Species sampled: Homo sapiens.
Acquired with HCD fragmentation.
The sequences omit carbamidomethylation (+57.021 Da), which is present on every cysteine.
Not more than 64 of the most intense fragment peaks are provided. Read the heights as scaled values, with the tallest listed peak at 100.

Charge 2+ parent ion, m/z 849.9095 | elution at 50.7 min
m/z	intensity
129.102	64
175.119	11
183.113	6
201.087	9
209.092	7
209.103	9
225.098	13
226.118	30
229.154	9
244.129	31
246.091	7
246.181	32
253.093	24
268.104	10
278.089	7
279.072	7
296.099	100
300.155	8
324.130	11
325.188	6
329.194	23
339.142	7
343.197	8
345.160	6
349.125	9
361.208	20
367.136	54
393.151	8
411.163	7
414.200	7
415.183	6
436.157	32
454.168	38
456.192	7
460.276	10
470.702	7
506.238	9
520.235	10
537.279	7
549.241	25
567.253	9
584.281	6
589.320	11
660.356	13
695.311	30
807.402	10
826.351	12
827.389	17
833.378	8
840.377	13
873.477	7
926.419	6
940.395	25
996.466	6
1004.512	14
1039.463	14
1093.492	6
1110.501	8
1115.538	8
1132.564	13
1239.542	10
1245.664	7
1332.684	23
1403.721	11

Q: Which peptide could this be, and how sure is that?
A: [Carbamyl]-DHASIQMNVAEVDKV [confident, 99%]

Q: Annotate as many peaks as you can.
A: 201.087 = AE internal | 209.103 = HA internal | 229.154 = y2-NH3 | 244.129 = DK internal | 246.091 = MN internal | 246.181 = y2 | 268.104 = a2 | 278.089 = b2-H2O | 296.099 = b2 | 300.155 = VAE internal | 339.142 = a3 | 343.197 = y3-H2O | 345.160 = MNV internal | 349.125 = b3-H2O | 361.208 = y3 | 367.136 = b3 | 414.200 = NVAE internal | 415.183 = AEVD internal | 436.157 = b4-H2O | 454.168 = b4 | 460.276 = y4 | 470.702 = b8(2+) | 520.235 = b9(2+) | 549.241 = b5-H2O | 567.253 = b5 | 589.320 = y5 | 660.356 = y6 | 695.311 = b6 | 826.351 = b7 | 940.395 = b8 | 1004.512 = y9 | 1039.463 = b9 | 1110.501 = b10 | 1115.538 = y10-NH3 | 1132.564 = y10 | 1239.542 = b11 | 1332.684 = y12 | 1403.721 = y13